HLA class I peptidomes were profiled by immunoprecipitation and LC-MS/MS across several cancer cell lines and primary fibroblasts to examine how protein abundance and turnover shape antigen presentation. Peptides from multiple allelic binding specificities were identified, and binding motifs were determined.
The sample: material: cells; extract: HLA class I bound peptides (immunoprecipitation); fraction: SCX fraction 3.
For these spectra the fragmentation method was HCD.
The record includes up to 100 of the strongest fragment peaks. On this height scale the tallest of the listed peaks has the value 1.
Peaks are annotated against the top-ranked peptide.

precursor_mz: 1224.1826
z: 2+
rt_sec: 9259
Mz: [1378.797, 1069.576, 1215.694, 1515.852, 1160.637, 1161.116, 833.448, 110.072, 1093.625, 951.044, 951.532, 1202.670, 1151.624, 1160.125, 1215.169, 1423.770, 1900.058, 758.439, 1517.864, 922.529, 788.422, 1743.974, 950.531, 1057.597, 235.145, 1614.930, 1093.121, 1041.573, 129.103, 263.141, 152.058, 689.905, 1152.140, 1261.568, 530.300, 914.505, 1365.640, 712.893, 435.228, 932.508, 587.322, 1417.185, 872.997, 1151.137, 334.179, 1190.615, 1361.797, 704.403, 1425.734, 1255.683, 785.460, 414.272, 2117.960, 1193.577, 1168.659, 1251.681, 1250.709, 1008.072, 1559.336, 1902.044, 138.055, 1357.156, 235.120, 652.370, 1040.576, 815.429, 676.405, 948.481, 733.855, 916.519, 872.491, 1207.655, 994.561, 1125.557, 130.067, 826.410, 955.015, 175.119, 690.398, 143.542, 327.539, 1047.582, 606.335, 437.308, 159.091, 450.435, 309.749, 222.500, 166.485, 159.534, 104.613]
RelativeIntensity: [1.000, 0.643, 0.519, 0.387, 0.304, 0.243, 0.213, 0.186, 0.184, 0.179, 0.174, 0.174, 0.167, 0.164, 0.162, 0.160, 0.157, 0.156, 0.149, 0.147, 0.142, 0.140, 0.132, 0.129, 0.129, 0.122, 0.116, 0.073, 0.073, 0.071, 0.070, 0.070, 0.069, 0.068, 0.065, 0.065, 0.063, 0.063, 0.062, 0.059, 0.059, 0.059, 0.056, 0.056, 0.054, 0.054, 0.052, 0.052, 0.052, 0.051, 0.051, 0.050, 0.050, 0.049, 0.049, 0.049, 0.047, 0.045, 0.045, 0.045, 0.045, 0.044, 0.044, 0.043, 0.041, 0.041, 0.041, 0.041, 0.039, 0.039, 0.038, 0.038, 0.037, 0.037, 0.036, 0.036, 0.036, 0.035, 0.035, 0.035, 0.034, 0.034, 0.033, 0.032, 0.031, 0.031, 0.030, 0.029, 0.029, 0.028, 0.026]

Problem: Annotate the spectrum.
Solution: 1378.80 (b(13)+), 1069.58 (b(10)+), 1215.69 (p-NH3++), 1515.85 (y(13)+), 833.45 (b(8)+), 110.07 (imm(H)), 1093.63 (y(20)++ 13C), 1151.62 (y(10)-NH3+), 1215.17 (p-H2O++), 1900.06 (y(17)+), 758.44 (y(13)++), 922.53 (y(8)+), 1743.97 (y(15)+), 950.53 (y(17)++), 1057.60 (y(19)++), 235.15 (a(2)+), 1614.93 (y(14)+), 1093.12 (y(20)++), 1041.57 (a(10)+), 129.10 (y(1)-H2O+), 263.14 (b(2)+), 689.91 (y(12)++), 530.30 (b(5)-H2O+), 914.51 (b(9)-H2O+), 435.23 (b(4)+), 932.51 (b(9)+), 587.32 (b(6)-H2O+), 873.00 (y(15)++ 13C), 1151.14 (b(21)++), 334.18 (b(3)+), 1361.80 (y(12)-NH3+), 704.40 (b(7)+), 785.46 (y(7)+), 414.27 (y(4)+), 1168.66 (y(10)+), 235.12 (int(HP)), 815.43 (b(8)-H2O+), 676.41 (a(7)+), 872.49 (y(15)++)

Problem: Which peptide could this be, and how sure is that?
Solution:
#1 YVATLGVEVHPLVFHTNRGPIK (0.99)